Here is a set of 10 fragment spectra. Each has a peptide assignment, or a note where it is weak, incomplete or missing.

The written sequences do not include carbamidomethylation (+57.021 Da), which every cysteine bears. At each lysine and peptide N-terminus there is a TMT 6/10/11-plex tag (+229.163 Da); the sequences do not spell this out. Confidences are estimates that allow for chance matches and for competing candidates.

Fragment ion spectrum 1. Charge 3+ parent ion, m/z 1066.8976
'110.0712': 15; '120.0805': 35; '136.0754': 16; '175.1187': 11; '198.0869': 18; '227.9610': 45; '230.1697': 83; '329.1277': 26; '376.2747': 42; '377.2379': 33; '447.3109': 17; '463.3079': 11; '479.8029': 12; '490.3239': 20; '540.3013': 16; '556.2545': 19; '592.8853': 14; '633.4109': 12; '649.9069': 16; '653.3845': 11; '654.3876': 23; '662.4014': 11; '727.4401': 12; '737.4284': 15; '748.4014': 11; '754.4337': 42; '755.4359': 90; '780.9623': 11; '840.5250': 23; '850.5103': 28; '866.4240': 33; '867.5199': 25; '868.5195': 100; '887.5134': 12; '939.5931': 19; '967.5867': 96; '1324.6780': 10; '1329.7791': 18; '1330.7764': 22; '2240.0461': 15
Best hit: YFPNDPGFVGATDSAVPCAILLNTAK selected as M+2 [0.60]
Peak identities: immonium F = 120.0805; immonium Y = 136.0754; intact tag = 230.1697; y1 = 376.2747; y2 = 447.3109; b2 = 540.3013; y4 = 662.4014; b5 = 866.4240; y10 = 1329.7791; y10 13C = 1330.7764

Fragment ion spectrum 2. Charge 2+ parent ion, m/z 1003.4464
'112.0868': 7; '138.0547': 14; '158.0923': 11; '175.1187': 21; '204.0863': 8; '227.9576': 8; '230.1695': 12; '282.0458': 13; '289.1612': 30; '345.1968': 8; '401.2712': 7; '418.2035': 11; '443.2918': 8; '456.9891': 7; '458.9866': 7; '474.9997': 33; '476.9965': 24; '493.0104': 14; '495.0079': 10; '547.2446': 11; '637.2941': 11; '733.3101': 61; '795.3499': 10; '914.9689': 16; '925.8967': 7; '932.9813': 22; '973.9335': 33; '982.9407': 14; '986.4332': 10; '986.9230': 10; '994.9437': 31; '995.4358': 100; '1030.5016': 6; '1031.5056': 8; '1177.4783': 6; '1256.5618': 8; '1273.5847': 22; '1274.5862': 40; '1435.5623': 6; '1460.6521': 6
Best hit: GREEQ[Deamidated]AEQDGEEEGGR [0.80]
Peak identities: immonium R-NH3 = 112.0868; y1-NH3 = 158.0923; y1 = 175.1187; intact tag = 230.1695; y3 = 289.1612; y4 = 418.2035; b2 = 443.2918; y5 = 547.2446; b9++ = 637.2941; y7 = 733.3101; b7 = 1030.5016; b7 13C = 1031.5056; b9-NH3 = 1256.5618; b9 = 1273.5847

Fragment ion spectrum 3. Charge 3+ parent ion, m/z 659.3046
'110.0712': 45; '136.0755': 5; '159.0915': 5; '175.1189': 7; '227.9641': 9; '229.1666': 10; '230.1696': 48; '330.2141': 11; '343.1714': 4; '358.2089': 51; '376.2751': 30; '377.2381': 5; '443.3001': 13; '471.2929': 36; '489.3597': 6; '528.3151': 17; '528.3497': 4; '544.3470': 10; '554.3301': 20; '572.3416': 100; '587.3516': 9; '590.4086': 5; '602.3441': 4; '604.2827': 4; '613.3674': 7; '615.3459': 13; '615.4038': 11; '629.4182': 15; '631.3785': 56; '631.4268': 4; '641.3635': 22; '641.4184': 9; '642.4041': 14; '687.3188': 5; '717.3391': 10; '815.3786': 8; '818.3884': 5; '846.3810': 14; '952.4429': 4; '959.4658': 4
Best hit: DGWEELHQM[Oxidation]WENR selected as M+1 [0.45]
Peak identities: immonium H = 110.0712; immonium W = 159.0915; y1 = 175.1189; intact tag = 230.1696; y4 = 604.2827; y5-CH4SO = 687.3188; b4 = 717.3391; y6-CH4SO = 815.3786; a5 = 818.3884; b5 = 846.3810; y7-CH4SO = 952.4429; b6 = 959.4658

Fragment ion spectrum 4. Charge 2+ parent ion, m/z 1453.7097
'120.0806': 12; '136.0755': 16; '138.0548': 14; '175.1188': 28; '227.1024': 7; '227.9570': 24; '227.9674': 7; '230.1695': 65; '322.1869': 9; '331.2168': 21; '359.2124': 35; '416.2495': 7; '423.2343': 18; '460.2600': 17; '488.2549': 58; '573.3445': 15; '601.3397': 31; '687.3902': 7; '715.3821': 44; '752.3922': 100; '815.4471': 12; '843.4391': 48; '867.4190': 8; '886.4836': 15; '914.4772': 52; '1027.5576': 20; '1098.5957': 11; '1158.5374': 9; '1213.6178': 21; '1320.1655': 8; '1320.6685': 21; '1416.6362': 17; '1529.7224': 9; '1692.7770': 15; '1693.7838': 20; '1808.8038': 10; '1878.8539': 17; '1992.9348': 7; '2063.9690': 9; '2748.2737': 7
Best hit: EELNQAIADYLGSNGYADSLETFR selected as M+1 [0.99]
Elemental formula: C124[13C]4H194N31[15N]O45
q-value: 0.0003
Protein's organism: Drosophila melanogaster
Residues whose order the peaks leave open: G12-N14, G15-A17, S19-E21
Peak identities: immonium F = 120.0806; immonium Y = 136.0755; y1 = 175.1188; intact tag = 230.1695; y2 = 322.1869; a1 = 331.2168; b1 = 359.2124; y3 = 423.2343; a2 = 460.2600; b2 = 488.2549; a3 = 573.3445; b3 = 601.3397; a4 = 687.3902; b4 = 715.3821; y6 = 752.3922; a5 = 815.4471; b5 = 843.4391; y7 = 867.4190; a6 = 886.4836; b6 = 914.4772; b7 = 1027.5576; b8 = 1098.5957; y10 = 1158.5374; b9 = 1213.6178; y13 = 1416.6362; y14 = 1529.7224; y15 = 1692.7770; y15 13C = 1693.7838; y17 = 1878.8539

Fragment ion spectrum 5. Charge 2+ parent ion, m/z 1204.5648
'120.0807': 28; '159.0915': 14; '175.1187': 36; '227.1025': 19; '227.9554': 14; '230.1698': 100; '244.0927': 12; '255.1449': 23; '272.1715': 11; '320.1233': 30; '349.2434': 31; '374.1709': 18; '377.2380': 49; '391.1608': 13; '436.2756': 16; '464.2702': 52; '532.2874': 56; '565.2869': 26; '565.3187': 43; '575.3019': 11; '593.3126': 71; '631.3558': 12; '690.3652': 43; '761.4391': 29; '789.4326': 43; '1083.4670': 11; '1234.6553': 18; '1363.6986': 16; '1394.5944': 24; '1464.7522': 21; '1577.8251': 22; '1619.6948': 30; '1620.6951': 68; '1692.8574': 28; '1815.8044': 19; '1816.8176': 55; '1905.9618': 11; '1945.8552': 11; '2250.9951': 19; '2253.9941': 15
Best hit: FSEPVPEFYTCGAEGFWR [0.90]
Elemental formula: C110[13C]4H155N24[15N]O31S
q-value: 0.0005
Residues whose order the peaks leave open: P6-Y9, T10-E14, G15-W17
Peak identities: immonium F = 120.0807; immonium W = 159.0915; y1 = 175.1187; EP internal = 227.1025; intact tag = 230.1698; a1 = 349.2434; PEF internal = 374.1709; b1 = 377.2380; a2 = 436.2756; b2 = 464.2702; y4 = 565.2869; a3 = 565.3187; b3-H2O = 575.3019; b3 = 593.3126; b4 = 690.3652; a5 = 761.4391; b5 = 789.4326; y9 = 1083.4670; y13 = 1619.6948; y15 = 1815.8044

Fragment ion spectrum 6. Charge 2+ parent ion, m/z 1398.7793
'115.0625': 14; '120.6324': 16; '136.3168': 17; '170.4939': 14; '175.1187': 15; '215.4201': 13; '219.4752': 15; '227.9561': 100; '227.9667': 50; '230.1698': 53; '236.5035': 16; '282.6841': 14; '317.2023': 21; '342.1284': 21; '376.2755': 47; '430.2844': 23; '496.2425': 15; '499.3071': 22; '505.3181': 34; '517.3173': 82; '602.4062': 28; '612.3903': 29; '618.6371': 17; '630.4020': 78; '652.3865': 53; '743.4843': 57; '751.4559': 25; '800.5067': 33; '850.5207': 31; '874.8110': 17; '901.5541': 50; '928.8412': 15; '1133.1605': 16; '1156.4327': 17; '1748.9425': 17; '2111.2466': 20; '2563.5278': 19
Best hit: SISLLGTFPDLGTDDAIVVFEK selected as M+1 [0.99]
Elemental formula: C123[13C]8H209N25[15N]2O39
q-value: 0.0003
Protein's organism: Drosophila melanogaster
Residues whose order the peaks leave open: F8-I17
Peak identities: intact tag = 230.1698; b1 = 317.2023; y1 = 376.2755; b2 = 430.2844; b3-H2O = 499.3071; y2 = 505.3181; b3 = 517.3173; a4 = 602.4062; b4-H2O = 612.3903; b4 = 630.4020; y3 = 652.3865; b5 = 743.4843; y4 = 751.4559; b6 = 800.5067; y5 = 850.5207; b7 = 901.5541

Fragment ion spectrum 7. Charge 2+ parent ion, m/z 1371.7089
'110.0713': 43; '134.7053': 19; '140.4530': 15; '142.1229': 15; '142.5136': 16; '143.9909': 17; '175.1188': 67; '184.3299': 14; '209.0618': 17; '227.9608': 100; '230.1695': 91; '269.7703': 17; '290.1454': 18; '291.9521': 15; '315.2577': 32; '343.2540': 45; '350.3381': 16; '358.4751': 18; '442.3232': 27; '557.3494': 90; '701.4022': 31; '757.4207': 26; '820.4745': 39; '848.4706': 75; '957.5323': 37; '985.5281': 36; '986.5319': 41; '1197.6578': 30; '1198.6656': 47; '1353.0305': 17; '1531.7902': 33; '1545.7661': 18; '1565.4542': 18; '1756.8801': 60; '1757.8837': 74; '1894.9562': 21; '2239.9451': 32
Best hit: LVDSGFHPEAFDVVGGQPTAVVDR selected as M+1 [0.90]
Elemental formula: C120[13C]4H190N31[15N]O38
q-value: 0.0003
Protein's organism: Drosophila melanogaster
Residues whose order the peaks leave open: S4-G5, P8-D12, V13-Q17, P18-V22
Peak identities: immonium H = 110.0713; y1 = 175.1188; intact tag = 230.1695; y2 = 290.1454; a1 = 315.2577; b1 = 343.2540; b2 = 442.3232; b3 = 557.3494; b5 = 701.4022; y7 = 757.4207; a6 = 820.4745; b6 = 848.4706; a7 = 957.5323; b7 = 985.5281; b7 13C = 986.5319; y12 = 1197.6578; y12 13C = 1198.6656; y17 = 1756.8801; y17 13C = 1757.8837

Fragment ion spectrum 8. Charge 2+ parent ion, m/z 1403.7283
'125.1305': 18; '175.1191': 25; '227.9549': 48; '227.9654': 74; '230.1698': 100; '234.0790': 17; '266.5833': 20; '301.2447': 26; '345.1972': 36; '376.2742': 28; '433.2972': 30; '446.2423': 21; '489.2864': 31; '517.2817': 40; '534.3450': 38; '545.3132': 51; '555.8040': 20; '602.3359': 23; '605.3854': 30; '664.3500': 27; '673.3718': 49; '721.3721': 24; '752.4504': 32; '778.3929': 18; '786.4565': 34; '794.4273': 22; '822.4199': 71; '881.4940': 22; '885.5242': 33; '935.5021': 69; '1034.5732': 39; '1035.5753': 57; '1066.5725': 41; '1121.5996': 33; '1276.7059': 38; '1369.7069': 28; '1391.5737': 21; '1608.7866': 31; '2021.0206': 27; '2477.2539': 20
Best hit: DTAFGTLVSFTCPIGQEFATGK selected as M+1 [0.99]
Elemental formula: C121[13C]8H199N27[15N]2O38S
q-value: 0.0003
Protein's organism: Drosophila melanogaster
Residues whose order the peaks leave open: F10-C12, P13-I14, G15-Q16
Peak identities: intact tag = 230.1698; b1 = 345.1972; y1 = 376.2742; y2 = 433.2972; b2 = 446.2423; a3 = 489.2864; b3 = 517.2817; y3 = 534.3450; y4 = 605.3854; b4 = 664.3500; b5 = 721.3721; y5 = 752.4504; a6 = 794.4273; b6 = 822.4199; y6 = 881.4940; b7 = 935.5021; b8 = 1034.5732; b8 13C = 1035.5753; y8 = 1066.5725; b9 = 1121.5996; y10 = 1276.7059; b13-H2O = 1608.7866

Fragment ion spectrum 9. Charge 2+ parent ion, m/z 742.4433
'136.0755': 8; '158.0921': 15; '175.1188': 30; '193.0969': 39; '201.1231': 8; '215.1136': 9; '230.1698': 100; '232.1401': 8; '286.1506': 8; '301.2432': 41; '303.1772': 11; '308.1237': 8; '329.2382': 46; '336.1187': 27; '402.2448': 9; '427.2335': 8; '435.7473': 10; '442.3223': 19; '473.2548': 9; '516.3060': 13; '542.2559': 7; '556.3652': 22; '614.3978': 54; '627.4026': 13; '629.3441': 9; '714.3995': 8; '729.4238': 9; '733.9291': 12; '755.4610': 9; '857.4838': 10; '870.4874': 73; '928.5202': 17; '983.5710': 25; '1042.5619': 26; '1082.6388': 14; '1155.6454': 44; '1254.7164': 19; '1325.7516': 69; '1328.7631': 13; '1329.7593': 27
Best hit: VLNAQDIVVAGR [0.99]
Elemental formula: C62[13C]4H115N18[15N]O19
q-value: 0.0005
Residues whose order the peaks leave open: none
Peak identities: y1-NH3 = 158.0921; y1 = 175.1188; y2-NH3 = 215.1136; intact tag = 230.1698; y2 = 232.1401; y3-NH3 = 286.1506; a1 = 301.2432; y3 = 303.1772; b1 = 329.2382; y4 = 402.2448; b2 = 442.3223; b3 = 556.3652; y6 = 614.3978; b4 = 627.4026; y7 = 729.4238; parent-NH3++ = 733.9291; b5 = 755.4610; y8 = 857.4838; b6 = 870.4874; y9 = 928.5202; b7 = 983.5710; y10 = 1042.5619; b8 = 1082.6388; y11 = 1155.6454

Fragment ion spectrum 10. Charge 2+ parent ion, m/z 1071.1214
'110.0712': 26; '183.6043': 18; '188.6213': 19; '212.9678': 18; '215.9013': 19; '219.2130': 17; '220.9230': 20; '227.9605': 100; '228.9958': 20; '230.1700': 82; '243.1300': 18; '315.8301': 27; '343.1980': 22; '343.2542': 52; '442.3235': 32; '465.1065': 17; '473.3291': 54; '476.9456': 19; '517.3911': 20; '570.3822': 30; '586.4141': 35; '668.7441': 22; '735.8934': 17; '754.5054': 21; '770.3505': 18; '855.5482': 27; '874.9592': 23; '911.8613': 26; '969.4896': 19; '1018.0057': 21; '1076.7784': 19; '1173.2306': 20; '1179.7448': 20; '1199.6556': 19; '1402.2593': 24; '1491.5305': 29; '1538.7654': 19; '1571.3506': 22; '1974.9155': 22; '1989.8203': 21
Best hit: LVAGLATSPPSSEDLPK selected as M+1 [0.90]
Elemental formula: C90[13C]8H164N20[15N]2O30
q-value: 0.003
Residues whose order the peaks leave open: A3-G4, L5-A6, S8-D14, P16-K17
Peak identities: intact tag = 230.1700; GLAT internal = 343.1980; b1 = 343.2542; b2 = 442.3235; y2 = 473.3291; b4 = 570.3822; y3 = 586.4141; b6 = 754.5054; b7 = 855.5482

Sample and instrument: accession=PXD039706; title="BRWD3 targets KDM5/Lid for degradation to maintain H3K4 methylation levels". The sample was taken from Drosophila melanogaster. Experimental condition: material: embryos; time: 18-24 h after egg laying; extract: anti-HA immunoprecipitation; mixed conditions: BRWD3-HA IP and Oregon-R control IP, 3 replicates each. Peptides were generated by digestion with trypsin. Measured on Orbitrap Fusion (HCD).